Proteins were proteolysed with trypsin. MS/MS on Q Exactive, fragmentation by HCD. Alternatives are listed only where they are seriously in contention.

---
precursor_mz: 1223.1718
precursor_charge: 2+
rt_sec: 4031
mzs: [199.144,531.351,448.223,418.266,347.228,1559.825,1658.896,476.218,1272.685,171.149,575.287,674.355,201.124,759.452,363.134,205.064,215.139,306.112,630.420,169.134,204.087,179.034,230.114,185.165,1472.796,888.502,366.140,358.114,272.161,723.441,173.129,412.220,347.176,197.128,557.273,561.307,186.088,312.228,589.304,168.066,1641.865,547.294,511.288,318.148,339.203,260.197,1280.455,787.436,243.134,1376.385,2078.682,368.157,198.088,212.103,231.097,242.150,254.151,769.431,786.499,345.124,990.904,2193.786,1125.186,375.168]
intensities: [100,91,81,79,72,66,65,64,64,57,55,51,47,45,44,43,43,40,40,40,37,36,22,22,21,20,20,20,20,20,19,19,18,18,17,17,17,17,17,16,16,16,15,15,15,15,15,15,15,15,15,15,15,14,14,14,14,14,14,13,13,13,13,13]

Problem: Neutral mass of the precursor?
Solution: (m/z − 1.00728) × 2 = 2444.329 Da.

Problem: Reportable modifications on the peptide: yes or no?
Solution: The answer is yes: oxidation on M6.

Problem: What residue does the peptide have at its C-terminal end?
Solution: Lysine (K).

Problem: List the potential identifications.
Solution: VVITGM(ox)GIVSSIGNNVEEVLASLK
Estimated probability: 99%
Competing matches: none

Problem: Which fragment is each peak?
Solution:
a2 171.149
internal SI-CO 173.129
internal IT-H2O 197.128
b2 199.144
internal SI 201.124
internal GM(ox) 205.064
internal IT 215.139
internal ITG-H2O 254.151
y2 260.197
internal ITG 272.161
internal TGM(ox) 306.112
b3 312.228
internal M(ox)GI 318.148
y3 347.228
internal TGM(ox)G 363.134
internal GM(ox)GI 375.168
y4 418.266
y5 531.351
y6 630.420
b7 674.355
b8-CH4SO 723.441
y7 759.452
b8-H2O 769.431
b8 787.436
y8 888.502
y12 1272.685
y14 1472.796
y15 1559.825
y16-NH3 1641.865
y16 1658.896

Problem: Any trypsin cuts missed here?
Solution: It has none.